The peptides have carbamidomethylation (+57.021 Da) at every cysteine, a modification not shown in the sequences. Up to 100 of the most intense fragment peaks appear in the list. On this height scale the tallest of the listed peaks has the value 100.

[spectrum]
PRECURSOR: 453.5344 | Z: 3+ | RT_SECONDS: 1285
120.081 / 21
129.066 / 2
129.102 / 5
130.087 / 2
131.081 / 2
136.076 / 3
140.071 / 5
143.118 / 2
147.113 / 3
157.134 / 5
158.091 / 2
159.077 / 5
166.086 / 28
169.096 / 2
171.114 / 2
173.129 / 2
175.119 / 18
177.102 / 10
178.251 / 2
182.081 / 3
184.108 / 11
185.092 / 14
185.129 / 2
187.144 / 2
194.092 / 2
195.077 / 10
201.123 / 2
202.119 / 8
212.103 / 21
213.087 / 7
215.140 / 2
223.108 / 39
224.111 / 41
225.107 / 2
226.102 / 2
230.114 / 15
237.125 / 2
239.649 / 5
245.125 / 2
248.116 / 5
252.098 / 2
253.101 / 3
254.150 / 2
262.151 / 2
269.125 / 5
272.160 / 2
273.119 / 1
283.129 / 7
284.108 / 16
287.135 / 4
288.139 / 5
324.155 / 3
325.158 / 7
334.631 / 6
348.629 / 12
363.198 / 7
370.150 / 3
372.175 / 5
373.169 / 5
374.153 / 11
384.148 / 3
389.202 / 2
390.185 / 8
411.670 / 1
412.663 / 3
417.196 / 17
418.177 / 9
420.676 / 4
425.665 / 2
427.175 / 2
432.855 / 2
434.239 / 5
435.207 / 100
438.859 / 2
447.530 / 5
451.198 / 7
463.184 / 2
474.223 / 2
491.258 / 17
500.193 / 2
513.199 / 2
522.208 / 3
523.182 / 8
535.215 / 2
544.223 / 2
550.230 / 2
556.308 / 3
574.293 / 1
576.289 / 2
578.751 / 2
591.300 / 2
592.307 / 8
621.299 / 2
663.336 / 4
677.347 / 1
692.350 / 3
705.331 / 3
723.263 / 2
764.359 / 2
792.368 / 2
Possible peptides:
1) GTIAADEATGATSR with a calcium ion in place of two protons (+37.947 Da); the site is not settled (prob. 40%)
2) something else (prob. 60%)
Identified fragments:
| m/z | ion |
|---|---|
| 131.081 | a2 |
| 158.091 | y1-NH3 |
| 159.077 | b2 |
| 175.119 | y1 |
| 237.125 | y5-H2O++ |
| 245.125 | y2-NH3 |
| 254.150 | b3-H2O |
| 262.151 | y2 |
| 272.160 | b3 |
| 288.139 | y6-NH3++ |
| 363.198 | y3 |
| 434.239 | y4 |
| 447.530 | parent-H2O+++ |
| 491.258 | y5 |
| 500.193 | y10-NH3++ |
| 535.215 | y11-H2O++ |
| 544.223 | y11++ |
| 574.293 | y6-H2O |
| 592.307 | y6 |
| 663.336 | y7 |

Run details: Sampled organism(s): Moorella thermoacetica ATCC 39073. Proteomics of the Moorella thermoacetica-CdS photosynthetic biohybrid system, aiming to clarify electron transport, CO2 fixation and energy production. The sample: strain: ATCC 39073. The proteins were cleaved with trypsin. Which instrument and fragmentation? Orbitrap Fusion Lumos and HCD.